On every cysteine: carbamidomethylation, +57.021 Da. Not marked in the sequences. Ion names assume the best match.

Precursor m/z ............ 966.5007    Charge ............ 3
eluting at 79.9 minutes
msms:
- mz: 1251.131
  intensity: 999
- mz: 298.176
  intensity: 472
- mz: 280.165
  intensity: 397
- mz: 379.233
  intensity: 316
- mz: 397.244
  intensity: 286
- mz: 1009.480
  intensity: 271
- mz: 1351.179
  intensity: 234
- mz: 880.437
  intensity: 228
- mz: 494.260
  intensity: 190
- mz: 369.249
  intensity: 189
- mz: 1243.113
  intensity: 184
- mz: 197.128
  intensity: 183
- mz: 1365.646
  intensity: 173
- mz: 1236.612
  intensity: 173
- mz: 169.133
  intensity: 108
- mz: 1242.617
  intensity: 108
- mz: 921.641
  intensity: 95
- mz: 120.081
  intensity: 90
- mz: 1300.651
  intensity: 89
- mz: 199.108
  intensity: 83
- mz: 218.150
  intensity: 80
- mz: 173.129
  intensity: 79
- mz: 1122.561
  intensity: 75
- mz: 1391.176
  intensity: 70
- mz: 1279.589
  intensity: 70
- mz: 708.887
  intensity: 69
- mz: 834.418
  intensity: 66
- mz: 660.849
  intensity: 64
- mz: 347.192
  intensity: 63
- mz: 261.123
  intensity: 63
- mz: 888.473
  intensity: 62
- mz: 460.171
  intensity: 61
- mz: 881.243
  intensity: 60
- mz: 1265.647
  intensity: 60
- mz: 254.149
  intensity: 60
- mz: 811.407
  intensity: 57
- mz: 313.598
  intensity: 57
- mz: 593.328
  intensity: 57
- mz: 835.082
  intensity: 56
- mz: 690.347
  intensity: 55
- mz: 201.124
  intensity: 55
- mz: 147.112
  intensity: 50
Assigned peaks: imm. F (120.081), y1 (147.112), a2 (169.133), b2 (197.128), internal PT (199.108), y2-NH3 (201.124), y2 (218.150), b3-H2O (280.165), b3 (298.176), y3 (347.192), a4 (369.249), b4-H2O (379.233), b4 (397.244), y4 (494.260), y5 (593.328), y8 (880.437), b18(2+) (888.473), y9 (1009.480), y10 (1122.561), y11 (1236.612), y24-NH3(2+) (1242.617), y24-NH3(2+) M+1 (1243.113), y24(2+) (1251.131), y25(2+) (1300.651), y26(2+) (1351.179), y12 (1365.646)
Proposed peptide: VPTVPPRPGSSLSGSIENLESEAVFEAK (90%)
Mods: none; Molecular formula: C127H205N33O44; Intensity explained: 83%; Backbone bonds with an ion: 13 of 27; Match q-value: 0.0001; Neutral mass: 2896.480 Da; Order taken from the database: V1-P2, P5-I16, S21-A23

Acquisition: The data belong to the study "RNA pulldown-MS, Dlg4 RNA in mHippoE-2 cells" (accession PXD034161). The sample under study is from Mus musculus. Conditions of this sample: strain: mHippoE-2; material: hippocampal cell line lysate; extract: RNA pulldown, streptavidin-agarose, biotin elution. Protein cleavage by trypsin. Recorded on Q Exactive HF.